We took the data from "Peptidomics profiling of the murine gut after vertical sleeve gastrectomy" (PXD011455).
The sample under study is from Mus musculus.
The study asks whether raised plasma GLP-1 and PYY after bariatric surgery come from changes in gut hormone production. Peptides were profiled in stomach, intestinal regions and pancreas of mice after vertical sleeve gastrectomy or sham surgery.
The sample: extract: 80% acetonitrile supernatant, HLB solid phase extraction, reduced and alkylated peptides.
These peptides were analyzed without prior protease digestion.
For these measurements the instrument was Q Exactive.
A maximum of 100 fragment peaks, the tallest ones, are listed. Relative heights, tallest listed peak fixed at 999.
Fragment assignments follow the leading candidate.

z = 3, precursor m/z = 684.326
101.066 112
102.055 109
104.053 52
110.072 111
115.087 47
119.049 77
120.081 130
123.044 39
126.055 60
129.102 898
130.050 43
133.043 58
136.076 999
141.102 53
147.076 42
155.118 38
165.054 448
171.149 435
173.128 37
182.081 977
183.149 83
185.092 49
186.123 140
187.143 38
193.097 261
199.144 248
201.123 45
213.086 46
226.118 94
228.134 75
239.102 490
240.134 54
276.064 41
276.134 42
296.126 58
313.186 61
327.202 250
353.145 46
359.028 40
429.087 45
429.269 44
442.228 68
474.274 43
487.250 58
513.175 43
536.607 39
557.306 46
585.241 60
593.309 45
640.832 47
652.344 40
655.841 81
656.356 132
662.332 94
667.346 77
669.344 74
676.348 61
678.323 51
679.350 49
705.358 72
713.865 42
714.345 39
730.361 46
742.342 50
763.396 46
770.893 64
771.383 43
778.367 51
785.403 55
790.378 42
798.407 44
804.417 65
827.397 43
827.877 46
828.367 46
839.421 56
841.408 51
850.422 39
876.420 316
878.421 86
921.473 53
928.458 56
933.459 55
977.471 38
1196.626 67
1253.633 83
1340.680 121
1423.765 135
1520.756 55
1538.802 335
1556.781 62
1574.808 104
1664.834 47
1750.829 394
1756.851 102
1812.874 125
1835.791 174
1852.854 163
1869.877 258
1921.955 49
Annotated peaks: 136.076 = immonium Y, 182.081 = y1, 239.102 = y2, 171.149 = a2, 1538.802 = b13, 1869.877 = b17, 327.202 = b3, 199.144 = b2, 1835.791 = y16-NH3, 1852.854 = y16, 1423.765 = b12, 120.081 = immonium F, 1812.874 = b16, 110.072 = immonium H, 102.055 = immonium E, 878.421 = b15²⁺, 655.841 = b11²⁺, 228.134 = internal VQ, 1196.626 = b10, 296.126 = y3, 133.043 = immonium C(cam), 1520.756 = b13-H2O, 841.408 = b14-NH3²⁺, 678.323 = parent-H2O³⁺, 557.306 = b5-H2O, 353.145 = y4, 201.123 = internal TV, 513.175 = y5, 474.274 = b4, 276.134 = internal QF, 276.064 = internal DC[Carbamidomethyl], 173.128 = internal TV-CO
Best match: VVQFTVKHEQNIDC[Carbamidomethyl]GGGY [near certain, 99%]
Matched intensity: 49% | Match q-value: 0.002 | Species: Mus musculus | Neutral mass: 2049.956 Da | Order not fixed by the main ion series: T5-Q10